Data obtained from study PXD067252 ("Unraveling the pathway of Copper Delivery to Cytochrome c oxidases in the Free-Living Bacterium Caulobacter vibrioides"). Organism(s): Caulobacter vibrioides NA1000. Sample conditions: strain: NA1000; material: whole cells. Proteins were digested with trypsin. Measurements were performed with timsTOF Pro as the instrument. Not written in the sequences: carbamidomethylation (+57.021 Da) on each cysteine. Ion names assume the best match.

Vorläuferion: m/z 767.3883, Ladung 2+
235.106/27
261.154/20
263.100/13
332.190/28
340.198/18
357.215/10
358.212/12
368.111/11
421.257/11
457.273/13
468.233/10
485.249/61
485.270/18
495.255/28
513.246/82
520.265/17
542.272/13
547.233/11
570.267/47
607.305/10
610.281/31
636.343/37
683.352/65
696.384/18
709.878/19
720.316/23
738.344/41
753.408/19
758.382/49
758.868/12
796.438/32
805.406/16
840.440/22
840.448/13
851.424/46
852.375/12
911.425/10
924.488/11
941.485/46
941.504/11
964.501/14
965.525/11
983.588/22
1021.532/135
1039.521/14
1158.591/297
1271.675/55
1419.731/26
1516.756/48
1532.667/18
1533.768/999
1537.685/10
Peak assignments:
- 261.154: y3 +GGK
- 332.190: y4 +A
- 495.255: y5 +Y
- 610.281: y6 +D
- 738.344: y7 +Q
- 851.424: y8 +I
- 964.501: y9 +L
- 1021.532: y10 +G
- 1158.591: y11 +H
- 1271.675: y12 +L
- 636.343: y12++
- 709.878: y13++ +F
- 263.100: b2 +DF
- 513.246: b4 +LH
- 570.267: b5 +G
- 683.352: b6 +L
- 796.438: b7 +I
- 924.488: b8 +Q
- 1039.521: b9 +D
- 520.265: b9++
- 235.106: a2
- 485.249: a4
- 542.272: a5
- 758.382: precursor-H2O++
- 758.868: precursor-NH3++
- 1533.768: precursor
- 421.257: int(LHGL)
Call: DFLHGLIQDYAGGK
Chance of being right: 0.99
Mods: none
Elemental formula: C70H104N18O21
Theoretical neutral mass: 1532.7623 Da
Precursor mass error: -0.2 ppm
Intensity explained: 83%
Bond coverage: 11 of 13
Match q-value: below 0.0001
Source protein: N-acyl-L-amino acid amidohydrolase (CCNA_03347, A0A0H3CEN1)
Species: Caulobacter vibrioides
Measured neutral mass: 1532.762 Da
Stretches of unproven order: G12-K14